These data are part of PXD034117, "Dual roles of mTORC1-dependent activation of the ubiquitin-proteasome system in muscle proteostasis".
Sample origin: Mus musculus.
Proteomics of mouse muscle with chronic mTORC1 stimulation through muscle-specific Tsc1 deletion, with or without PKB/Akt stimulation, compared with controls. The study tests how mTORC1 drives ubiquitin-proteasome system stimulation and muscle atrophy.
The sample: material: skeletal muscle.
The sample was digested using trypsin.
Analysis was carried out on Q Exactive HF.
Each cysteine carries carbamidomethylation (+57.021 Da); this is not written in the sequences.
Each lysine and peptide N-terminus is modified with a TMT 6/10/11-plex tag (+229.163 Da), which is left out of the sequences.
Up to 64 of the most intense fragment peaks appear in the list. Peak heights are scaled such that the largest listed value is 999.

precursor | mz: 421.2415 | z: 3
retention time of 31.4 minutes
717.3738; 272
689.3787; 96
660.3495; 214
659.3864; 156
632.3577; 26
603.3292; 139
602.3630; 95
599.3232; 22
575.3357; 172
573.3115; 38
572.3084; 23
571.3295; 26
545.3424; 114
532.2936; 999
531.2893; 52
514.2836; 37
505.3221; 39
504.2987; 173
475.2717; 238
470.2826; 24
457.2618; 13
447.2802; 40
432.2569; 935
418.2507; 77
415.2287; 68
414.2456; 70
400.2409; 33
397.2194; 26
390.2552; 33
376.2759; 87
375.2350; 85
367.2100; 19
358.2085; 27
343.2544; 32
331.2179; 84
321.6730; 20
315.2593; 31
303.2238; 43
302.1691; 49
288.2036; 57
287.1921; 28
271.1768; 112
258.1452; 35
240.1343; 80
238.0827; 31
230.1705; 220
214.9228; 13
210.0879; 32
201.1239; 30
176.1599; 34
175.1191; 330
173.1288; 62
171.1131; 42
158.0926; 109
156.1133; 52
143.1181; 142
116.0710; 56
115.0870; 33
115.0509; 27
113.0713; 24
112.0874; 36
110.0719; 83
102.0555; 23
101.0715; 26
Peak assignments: 175.1191 y1 | 288.2036 y2 | 375.2350 y3 | 432.2569 y4 | 545.3424 y5 | 602.3630 y6 | 659.3864 y7 | 331.2179 b1 | 418.2507 b2 | 475.2717 b3 | 532.2936 b4 | 603.3292 b5 | 660.3495 b6 | 717.3738 b7 | 158.0926 y1-NH3 | 271.1768 y2-NH3 | 358.2085 y3-NH3 | 414.2456 y4-H2O | 400.2409 b2-H2O | 457.2618 b3-H2O | 514.2836 b4-H2O | 303.2238 a1 | 390.2552 a2 | 447.2802 a3 | 504.2987 a4 | 575.3357 a5 | 632.3577 a6 | 689.3787 a7 | 115.0509 internal GG | 143.1181 internal GL-CO | 171.1131 internal GL | 173.1288 internal SL-CO | 201.1239 internal SL | 240.1343 internal LGS-H2O | 258.1452 internal LGS | 112.0874 imm. R-NH3 | 230.1705 cleaved tag
Top hit: TSGGAGGLGSLR
Est. probability: 99%
Lower-ranked matches: none close
Modifications: only the fixed ones; Calculated monoisotopic mass: 1260.6989 Da; Precursor error: +3.0 ppm; Intensity explained: 85%; Protein: Desmin (Des, P31001); Protein positions: 59-70; Species: Mus musculus; Order not shown by the fragments: none